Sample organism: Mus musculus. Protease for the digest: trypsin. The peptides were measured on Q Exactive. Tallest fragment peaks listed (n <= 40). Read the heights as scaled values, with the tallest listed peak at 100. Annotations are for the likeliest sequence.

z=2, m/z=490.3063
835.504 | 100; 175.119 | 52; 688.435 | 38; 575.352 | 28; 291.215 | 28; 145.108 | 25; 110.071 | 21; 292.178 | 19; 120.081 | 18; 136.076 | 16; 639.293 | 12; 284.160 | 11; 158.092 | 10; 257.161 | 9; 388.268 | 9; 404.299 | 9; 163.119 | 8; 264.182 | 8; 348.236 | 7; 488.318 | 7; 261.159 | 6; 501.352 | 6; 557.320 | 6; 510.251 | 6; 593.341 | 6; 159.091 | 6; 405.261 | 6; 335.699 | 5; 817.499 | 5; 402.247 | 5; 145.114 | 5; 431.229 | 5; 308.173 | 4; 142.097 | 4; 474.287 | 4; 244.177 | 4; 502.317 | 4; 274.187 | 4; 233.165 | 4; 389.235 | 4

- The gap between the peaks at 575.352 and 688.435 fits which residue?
  The gap comes to 113.083. The residue that fits is leucine or isoleucine (L/I), residue mass 113.084.

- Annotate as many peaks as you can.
  120.081 [imm. F], 145.108 [whole tag], 158.092 [y1-NH3+], 175.119 [y1+], 257.161 [y2-NH3+], 264.182 [a1+], 274.187 [y2+], 292.178 [b1+], 405.261 [b2+], 474.287 [b3-H2O+], 488.318 [y4+], 575.352 [y5+], 593.341 [b4+], 688.435 [y6+]

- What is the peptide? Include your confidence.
  [+144.1021]-FISTLVR, probability 0.99

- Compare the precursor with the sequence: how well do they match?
  The calculated m/z equals 490.3065; accordingly, the error equals -0.4 ppm.

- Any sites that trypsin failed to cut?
  Zero.